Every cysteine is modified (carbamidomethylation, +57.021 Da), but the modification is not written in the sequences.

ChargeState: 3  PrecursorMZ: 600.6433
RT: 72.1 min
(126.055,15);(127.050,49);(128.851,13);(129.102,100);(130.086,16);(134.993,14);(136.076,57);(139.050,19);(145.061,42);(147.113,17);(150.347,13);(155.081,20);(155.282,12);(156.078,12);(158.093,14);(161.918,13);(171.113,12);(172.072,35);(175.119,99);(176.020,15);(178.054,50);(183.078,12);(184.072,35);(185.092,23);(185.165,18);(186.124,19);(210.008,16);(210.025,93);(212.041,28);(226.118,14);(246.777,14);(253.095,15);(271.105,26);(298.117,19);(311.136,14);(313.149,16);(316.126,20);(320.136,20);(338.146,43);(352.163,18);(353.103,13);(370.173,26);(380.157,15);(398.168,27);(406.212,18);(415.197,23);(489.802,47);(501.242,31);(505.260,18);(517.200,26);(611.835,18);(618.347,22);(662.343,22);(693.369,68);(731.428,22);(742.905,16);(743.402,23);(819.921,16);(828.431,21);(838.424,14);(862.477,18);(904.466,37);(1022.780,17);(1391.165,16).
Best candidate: GSGNVYEDVRAHQVIR, 90%
Chemical formula: C76H122N26O25
Error: +0.3 ppm
Share of listed intensity explained: 36%
Backbone bonds with an ion: 6 of 15
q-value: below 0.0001
Protein match: Dead-boc ATP-dependent (RNA) helicase (LtaPh_1102000, A0A640KBW7)
Peaks accounted for:
127.050 → b2-H2O+
136.076 → immonium Y
145.061 → b2+
158.093 → y1-NH3+
175.119 → y1+
184.072 → b3-H2O+
298.117 → b4-H2O+
316.126 → b4+
398.168 → b5-NH3+
415.197 → b5+
489.802 → y8++
611.835 → y10++
693.369 → y11++
742.905 → y12++
743.402 → y12++ iso1
819.921 → y14-NH3++
828.431 → y14++

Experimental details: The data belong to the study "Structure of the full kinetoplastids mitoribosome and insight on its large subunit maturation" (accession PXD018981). The study covers Leishmania tarentolae and Trypanosoma cruzi cruzi. Proteins were cut into peptides with trypsin. Instrument: Q Exactive (fragmentation by HCD).